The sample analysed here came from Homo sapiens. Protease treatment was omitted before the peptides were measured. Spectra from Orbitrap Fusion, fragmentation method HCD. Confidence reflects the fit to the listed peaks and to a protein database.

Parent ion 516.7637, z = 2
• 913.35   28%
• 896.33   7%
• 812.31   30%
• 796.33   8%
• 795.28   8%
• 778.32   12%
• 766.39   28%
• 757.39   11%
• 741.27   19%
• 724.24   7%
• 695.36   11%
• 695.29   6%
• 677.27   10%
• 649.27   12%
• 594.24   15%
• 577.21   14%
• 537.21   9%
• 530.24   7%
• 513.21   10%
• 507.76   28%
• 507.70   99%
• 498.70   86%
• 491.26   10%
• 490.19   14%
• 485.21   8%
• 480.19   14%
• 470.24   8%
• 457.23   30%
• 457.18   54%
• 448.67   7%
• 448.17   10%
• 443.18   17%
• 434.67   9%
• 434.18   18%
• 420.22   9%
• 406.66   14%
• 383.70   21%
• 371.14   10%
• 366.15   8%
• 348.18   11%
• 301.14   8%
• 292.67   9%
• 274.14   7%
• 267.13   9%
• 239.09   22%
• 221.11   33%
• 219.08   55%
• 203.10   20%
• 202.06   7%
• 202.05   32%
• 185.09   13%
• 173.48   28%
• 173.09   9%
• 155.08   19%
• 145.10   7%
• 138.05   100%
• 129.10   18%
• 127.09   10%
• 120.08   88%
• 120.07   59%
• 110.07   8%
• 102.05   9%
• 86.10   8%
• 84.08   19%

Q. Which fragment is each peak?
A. y1 (120.07), y2 (267.13), y7 (757.39), b4 (470.24), b6 (695.36), b6²⁺ (348.18), b7 (766.39), b7²⁺ (383.70), b8²⁺ (457.23), y1-H2O (102.05), parent-H2O²⁺ (507.76), internal-PPPQ (420.22), internal-PPPQA (491.26), immonium K-NH3 (84.08), immonium F (120.08)

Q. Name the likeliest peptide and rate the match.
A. KM(+15.99)PPPQAFT, probability 99%